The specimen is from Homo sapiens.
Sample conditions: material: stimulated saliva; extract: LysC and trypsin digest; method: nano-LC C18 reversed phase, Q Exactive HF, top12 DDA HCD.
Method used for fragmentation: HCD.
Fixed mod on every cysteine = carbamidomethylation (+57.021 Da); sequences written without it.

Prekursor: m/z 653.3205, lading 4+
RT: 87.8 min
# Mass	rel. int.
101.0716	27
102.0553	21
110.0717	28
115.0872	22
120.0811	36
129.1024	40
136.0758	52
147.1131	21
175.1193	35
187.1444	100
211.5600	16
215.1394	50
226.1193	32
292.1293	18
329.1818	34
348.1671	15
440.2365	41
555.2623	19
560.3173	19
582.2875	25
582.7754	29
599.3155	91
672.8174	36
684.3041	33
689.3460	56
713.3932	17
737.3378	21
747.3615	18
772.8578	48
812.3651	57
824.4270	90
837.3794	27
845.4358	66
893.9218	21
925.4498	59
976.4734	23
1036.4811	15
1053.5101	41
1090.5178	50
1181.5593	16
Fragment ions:
175.12: y1 +R
440.24: y3 +HQ
555.26: y4 +D
684.30: y5 +E
812.37: y6 +Q
925.45: y7 +L
1053.51: y8 +Q
1181.56: y9 +Q
672.82: y10^2 +Y
737.34: y11^2 +E
772.86: y12^2 +A
837.38: y13^2 +E
893.92: y14^2 +L
599.32: b5
824.43: b7 +PQ
1036.48: y8-NH3
582.78: y9-NH3^2
582.29: b5-NH3
226.12: int. PQ
292.13: int. YQ
101.07: Q immonium
102.06: E immonium
110.07: H immonium
136.08: Y immonium
Top candidate: KLQNDPQLEAEYQQLQEDHQR, probability 99%
Modified residues: none
Share of listed intensity explained: 60%
Source protein: Periplakin (PPL, O60437)
Organism: Homo sapiens
Measured neutral mass: 2609.253 Da
Residues the ladder does not order: K1-D5, P6-Q7, H19-Q20